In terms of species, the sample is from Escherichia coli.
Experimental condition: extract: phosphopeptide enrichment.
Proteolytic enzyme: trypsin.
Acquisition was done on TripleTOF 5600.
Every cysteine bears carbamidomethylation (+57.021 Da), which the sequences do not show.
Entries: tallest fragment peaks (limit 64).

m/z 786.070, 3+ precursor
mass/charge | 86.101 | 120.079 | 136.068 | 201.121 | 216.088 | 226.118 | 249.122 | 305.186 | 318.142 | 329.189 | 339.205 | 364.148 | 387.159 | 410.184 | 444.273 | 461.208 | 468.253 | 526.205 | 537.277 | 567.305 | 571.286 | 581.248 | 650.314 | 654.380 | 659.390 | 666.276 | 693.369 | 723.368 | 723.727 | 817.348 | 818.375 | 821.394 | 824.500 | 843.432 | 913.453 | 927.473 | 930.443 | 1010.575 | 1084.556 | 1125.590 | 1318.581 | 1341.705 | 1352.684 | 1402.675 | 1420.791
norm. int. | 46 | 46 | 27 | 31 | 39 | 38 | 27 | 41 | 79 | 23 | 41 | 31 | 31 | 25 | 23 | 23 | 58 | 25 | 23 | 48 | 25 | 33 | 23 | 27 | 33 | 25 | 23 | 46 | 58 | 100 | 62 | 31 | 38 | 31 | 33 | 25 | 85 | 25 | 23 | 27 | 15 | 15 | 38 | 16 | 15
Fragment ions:
* 305.186 = y3 +SAK
* 654.380 = y6 +LHV
* 824.500 = y8 +GI
* 1010.575 = y10 +AD
* 1125.590 = y11 +D
* 1084.556 = y20 2+
* 201.121 = y2-NH3
* 120.079 = Imm-F
Candidate sequences: {"GMPQIEVTFDIDADGILHVSAK": "90%"}
Chemical formula: C104H166N26O34S | Bonds covered: 6 of 21 | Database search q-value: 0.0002 | Protein: Chaperone protein DnaK (dnaK, P0A6Z0) | Species: Escherichia coli | Residues whose order the peaks leave open: G1-M2, P3-I11, A13-D14, G15-I16, L17-V19, S20-K22